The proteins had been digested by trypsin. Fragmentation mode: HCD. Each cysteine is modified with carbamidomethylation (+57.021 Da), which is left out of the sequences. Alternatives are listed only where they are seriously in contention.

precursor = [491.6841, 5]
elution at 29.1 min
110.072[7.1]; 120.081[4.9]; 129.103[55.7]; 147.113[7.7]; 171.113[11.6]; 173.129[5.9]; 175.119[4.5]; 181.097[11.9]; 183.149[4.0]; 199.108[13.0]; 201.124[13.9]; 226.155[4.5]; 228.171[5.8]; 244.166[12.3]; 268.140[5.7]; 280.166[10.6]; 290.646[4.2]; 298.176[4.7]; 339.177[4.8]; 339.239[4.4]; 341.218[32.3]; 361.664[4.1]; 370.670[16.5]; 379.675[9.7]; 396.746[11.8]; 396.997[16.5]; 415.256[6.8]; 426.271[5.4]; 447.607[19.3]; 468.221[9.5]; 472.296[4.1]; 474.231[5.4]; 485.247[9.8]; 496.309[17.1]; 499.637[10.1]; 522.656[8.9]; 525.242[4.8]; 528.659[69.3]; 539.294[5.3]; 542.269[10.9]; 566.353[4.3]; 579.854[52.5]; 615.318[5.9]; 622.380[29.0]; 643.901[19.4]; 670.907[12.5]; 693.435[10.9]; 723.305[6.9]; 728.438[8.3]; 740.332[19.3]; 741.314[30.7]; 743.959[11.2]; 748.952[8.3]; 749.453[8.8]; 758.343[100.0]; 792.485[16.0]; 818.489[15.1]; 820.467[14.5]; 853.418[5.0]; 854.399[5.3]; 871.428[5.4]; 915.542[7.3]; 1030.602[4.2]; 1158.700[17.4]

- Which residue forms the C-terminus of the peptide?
  Lysine (K).

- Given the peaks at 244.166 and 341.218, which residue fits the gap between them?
  Gap: 97.052 | Match: proline (P) | Residue mass: 97.053

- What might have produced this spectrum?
  QRAEGTDIPTVKPLKPRPEPPK, 99%

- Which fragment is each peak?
  147.113 is y1 | 244.166 is y2 | 341.218 is y3 | 171.113 is y3++ | 820.467 is y7 | 1158.700 is y10 | 579.854 is y10++ | 643.901 is y11++ | 693.435 is y12++ | 743.959 is y13++ | 496.309 is y13+++ | 792.485 is y14++ | 528.659 is y14+++ | 566.353 is y15+++ | 485.247 is b4 | 542.269 is b5 | 758.343 is b7 | 379.675 is b7++ | 871.428 is b8 | 129.103 is y1-H2O | 226.155 is y2-H2O | 268.140 is b2-NH3 | 339.177 is b3-NH3 | 468.221 is b4-NH3 | 525.242 is b5-NH3 | 740.332 is b7-H2O | 741.314 is b7-NH3 | 370.670 is b7-H2O++ | 853.418 is b8-H2O | 854.399 is b8-NH3 | 173.129 is int(TV-CO) | 181.097 is int(PT-H2O) | 199.108 is int(PT) | 201.124 is int(TV) | 228.171 is int(VK) | 280.166 is int(PTV-H2O) | 298.176 is int(PTV) | 339.239 is int(KPL) | 426.271 is int(PTVK)

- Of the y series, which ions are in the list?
  y1, y2, y3, y7, y10, y11, y12, y13, y14 and y15.